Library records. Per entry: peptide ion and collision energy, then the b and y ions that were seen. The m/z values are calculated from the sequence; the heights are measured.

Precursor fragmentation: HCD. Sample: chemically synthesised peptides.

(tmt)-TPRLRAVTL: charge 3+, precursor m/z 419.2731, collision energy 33
132.102 / 999 y1
233.150 / 722 y2
292.690 / 400 b3^2
331.218 / 307 b1
332.218 / 61 y3
349.232 / 46 b4^2
414.774 / 15 y7^2
427.282 / 61 b5^2
462.801 / 77 b6^2
463.301 / 307 y8^2
512.335 / 46 b7^2
559.356 / 46 y5
562.859 / 31 b8^2
672.440 / 92 y6

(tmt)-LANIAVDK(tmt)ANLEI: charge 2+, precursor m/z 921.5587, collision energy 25
343.254 / 110 b1
414.291 / 110 b2
528.334 / 70 b3
641.418 / 190 b4
642.408 / 170 b8^2
677.927 / 160 b9^2
712.456 / 100 b5
734.948 / 210 b10^2
791.490 / 549 b11^2
811.524 / 90 b6
856.011 / 999 b12^2
916.567 / 360 y6
926.551 / 350 b7
1031.593 / 100 y7
1130.662 / 50 y8
1201.699 / 120 y9
1499.863 / 40 y12

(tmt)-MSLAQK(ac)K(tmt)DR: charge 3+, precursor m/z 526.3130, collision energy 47
175.119 / 999 y1
290.146 / 70 y2
361.211 / 330 b1
409.258 / 30 y4^2
448.243 / 689 b2
473.288 / 40 y5^2
508.806 / 30 y6^2
561.327 / 440 b3
565.348 / 50 y7^2
608.864 / 60 y8^2
632.364 / 290 b4
644.397 / 30 b7^2
760.422 / 150 b5
930.528 / 50 b6
945.568 / 40 y5
1016.605 / 70 y6

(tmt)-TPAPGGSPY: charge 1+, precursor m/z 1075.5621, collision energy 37
182.081 / 20 y1
279.134 / 919 y2
331.218 / 999 b1
366.166 / 100 y3
423.187 / 10 y4
428.271 / 80 b2
499.308 / 759 b3
577.262 / 719 y6
596.361 / 20 b4
648.299 / 70 y7
653.382 / 90 b5
710.403 / 160 b6
745.352 / 90 y8
797.435 / 140 b7

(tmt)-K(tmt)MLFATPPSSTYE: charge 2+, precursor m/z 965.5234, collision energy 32
148.060 / 40 y1
311.124 / 220 y2
412.171 / 20 y3
499.203 / 10 y4
575.857 / 819 b6^2
587.428 / 220 b1
624.383 / 40 b7^2
683.288 / 110 y6
716.425 / 80 b9^2
718.469 / 120 b2
759.941 / 50 b10^2
780.341 / 999 y7
810.465 / 40 b11^2
831.553 / 140 b3
881.389 / 30 y8
891.997 / 10 b12^2
978.621 / 180 b4
1049.658 / 320 b5
1150.706 / 529 b6

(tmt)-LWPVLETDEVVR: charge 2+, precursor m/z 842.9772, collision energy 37
175.119 / 260 y1
274.187 / 40 y2
343.254 / 999 b1
373.256 / 120 y3
502.298 / 450 y4
529.334 / 500 b2
617.325 / 30 y5
626.386 / 30 b3
671.854 / 20 y11^2
718.373 / 150 y6
725.455 / 170 b4
838.539 / 90 b5
847.416 / 70 y7
960.500 / 110 y8
967.581 / 70 b6
1059.568 / 70 y9
1068.629 / 20 b7
1156.621 / 839 y10
1183.656 / 90 b8
1312.699 / 70 b9
1342.700 / 330 y11
1411.767 / 20 b10
1510.835 / 40 b11

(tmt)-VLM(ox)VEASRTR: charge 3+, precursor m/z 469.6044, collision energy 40
175.119 / 480 y1
216.638 / 100 y3^2
260.154 / 70 y4^2
276.167 / 170 y2
295.672 / 679 y5^2
329.239 / 649 b1
360.193 / 80 y6^2
409.728 / 140 y7^2
432.268 / 30 y3
442.323 / 999 b2
519.300 / 60 y4
539.787 / 10 y9^2
589.358 / 210 b3
590.337 / 170 y5
616.847 / 20 b9^2
688.427 / 40 b4
719.379 / 140 y6
817.469 / 10 b5
818.448 / 70 y7